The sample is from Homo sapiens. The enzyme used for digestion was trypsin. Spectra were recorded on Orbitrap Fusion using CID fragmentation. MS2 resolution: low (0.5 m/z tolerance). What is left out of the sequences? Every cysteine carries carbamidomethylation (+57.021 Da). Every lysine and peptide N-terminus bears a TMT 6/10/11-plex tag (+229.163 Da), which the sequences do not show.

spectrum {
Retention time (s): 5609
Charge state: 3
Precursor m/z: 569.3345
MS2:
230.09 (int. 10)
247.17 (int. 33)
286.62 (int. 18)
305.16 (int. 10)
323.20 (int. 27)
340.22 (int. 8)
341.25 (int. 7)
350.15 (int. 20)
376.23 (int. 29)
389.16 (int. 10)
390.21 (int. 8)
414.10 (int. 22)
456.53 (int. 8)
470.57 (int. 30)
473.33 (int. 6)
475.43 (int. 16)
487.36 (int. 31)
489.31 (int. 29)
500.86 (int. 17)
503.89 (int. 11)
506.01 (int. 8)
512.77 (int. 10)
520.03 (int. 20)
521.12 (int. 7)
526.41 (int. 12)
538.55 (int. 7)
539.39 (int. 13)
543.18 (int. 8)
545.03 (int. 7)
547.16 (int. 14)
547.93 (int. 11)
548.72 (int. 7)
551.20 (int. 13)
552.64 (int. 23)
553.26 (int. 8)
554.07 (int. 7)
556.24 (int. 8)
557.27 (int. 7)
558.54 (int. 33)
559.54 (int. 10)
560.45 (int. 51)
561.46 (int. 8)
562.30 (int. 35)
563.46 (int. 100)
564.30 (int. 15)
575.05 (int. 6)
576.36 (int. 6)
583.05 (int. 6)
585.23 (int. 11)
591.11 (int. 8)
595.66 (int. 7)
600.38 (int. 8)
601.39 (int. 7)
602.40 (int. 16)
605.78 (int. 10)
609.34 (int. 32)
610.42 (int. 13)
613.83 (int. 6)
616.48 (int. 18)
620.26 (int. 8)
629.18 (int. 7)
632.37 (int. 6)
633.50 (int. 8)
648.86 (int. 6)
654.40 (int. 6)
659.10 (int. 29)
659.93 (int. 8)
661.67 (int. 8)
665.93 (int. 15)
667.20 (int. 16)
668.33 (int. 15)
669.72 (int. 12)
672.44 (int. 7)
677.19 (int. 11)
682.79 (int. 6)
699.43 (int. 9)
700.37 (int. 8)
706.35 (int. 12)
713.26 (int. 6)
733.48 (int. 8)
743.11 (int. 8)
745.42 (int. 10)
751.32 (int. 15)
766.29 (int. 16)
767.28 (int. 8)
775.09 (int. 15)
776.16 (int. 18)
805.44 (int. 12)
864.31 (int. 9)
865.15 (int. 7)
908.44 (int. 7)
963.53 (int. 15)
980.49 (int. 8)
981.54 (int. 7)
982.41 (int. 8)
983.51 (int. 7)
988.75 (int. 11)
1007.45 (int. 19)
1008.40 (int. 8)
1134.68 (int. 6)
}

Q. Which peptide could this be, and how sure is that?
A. RADCLQMILK, 0.90

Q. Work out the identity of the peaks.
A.
286.62,b3(2+)
376.23,y1
487.36,b6(2+)
489.31,y2
552.64,b7(2+)
563.46,prec-18(3+)
602.40,y3
609.34,b8(2+)
665.93,b9(2+)
733.48,y4
1134.68,y7

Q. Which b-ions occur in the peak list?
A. b3, b6, b7, b8 and b9.

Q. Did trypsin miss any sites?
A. After R1; 1 in total.